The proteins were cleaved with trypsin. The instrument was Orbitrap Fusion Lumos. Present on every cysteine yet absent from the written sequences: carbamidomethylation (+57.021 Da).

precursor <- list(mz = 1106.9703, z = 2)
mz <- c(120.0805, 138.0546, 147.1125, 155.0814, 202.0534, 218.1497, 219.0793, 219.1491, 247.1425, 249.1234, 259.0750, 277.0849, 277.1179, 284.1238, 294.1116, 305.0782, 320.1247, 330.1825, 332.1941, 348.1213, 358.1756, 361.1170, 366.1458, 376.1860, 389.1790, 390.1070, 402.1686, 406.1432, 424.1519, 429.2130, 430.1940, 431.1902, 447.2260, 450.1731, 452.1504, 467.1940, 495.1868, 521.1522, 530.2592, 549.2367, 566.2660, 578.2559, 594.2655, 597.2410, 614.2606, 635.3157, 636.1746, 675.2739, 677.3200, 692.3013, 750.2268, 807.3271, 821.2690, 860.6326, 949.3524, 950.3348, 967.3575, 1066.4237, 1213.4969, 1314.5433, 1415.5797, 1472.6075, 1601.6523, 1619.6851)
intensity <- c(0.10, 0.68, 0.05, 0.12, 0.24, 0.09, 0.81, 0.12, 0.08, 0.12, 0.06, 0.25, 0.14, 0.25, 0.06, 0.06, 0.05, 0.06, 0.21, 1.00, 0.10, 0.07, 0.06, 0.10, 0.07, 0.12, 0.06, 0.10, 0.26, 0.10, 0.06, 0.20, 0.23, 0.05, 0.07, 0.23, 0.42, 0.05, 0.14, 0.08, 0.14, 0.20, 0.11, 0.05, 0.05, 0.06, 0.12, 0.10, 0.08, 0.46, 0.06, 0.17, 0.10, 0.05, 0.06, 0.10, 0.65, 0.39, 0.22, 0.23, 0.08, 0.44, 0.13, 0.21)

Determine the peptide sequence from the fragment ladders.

The precursor sits at m/z 1106.9703 with charge 2+, so the neutral mass is 2211.926 Da.

Beginning at water plus a proton (19.018), read the y ions from the C-terminus:
y1 147.1125: +128.0947 = K
y2 218.1497: +71.0372 = A
y3 332.1941: +114.0444 = N
y5 578.2559: +246.0618 = tentatively D + M, order unknown
y6 692.3013: +114.0454 = N
y7 807.3271: +115.0258 = D
y8 967.3575: +160.0304 = C(+57.02)
y9 1066.4237: +99.0662 = V
y10 1213.4969: +147.0732 = F
y11 1314.5433: +101.0464 = T
y12 1415.5797: +101.0364 = T
y13 1472.6075: +57.0278 = G
y14 1619.6851: +147.0776 = F
The last y ion falls 593.25 short of MH+, which corresponds to a gap (residues unknown)

We read the b series from the N-terminus, starting from a proton (1.007):
b2 219.0793: +218.0720 = tentatively A + M(+15.99), or M + S, order unknown
b3 348.1213: +129.0420 = E
b4 495.1868: +147.0655 = F
b5 594.2655: +99.0787 = V

Together the steps give (218.0720 Da)EFVFGTTFVCDN(246.0618 Da)NAK, with each open stretch written as its mass.

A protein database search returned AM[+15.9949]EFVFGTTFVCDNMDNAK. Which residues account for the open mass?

- AM[+15.9949]: calculated 218.073, observed 218.0720
- MD: calculated 246.067, observed 246.0618
Total: 2211.928 Da calculated, 2211.926 Da from the precursor.

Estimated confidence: near certain, 99%
Peak assignments: 120.0805 -> Imm-F; 147.1125 -> y1; 155.0814 -> b2-CH4SO; 218.1497 -> y2; 219.0793 -> b2; 219.1491 -> int. FV-CO; 247.1425 -> int. FV; 249.1234 -> int. TF; 259.0750 -> int. M[+15.9949]E-H2O; 277.0849 -> int. M[+15.9949]E; 277.1179 -> int. EF; 284.1238 -> b3-CH4SO; 320.1247 -> a3; 332.1941 -> y3; 348.1213 -> b3; 358.1756 -> int. EFV-H2O; 361.1170 -> int. DNM; 376.1860 -> int. EFV; 390.1070 -> int. CDN; 406.1432 -> int. M[+15.9949]EF-H2O; 424.1519 -> int. M[+15.9949]EF; 429.2130 -> y4-H2O; 430.1940 -> y4-NH3; 431.1902 -> b4-CH4SO; 467.1940 -> a4; 495.1868 -> b4; 530.2592 -> b5-CH4SO; 566.2660 -> a5; 578.2559 -> y5; 594.2655 -> b5; 675.2739 -> y6-NH3; 692.3013 -> y6; 807.3271 -> y7; 949.3524 -> y8-H2O; 950.3348 -> y8-NH3; 967.3575 -> y8; 1066.4237 -> y9; 1213.4969 -> y10; 1314.5433 -> y11; 1415.5797 -> y12; 1472.6075 -> y13; 1601.6523 -> y14-H2O; 1619.6851 -> y14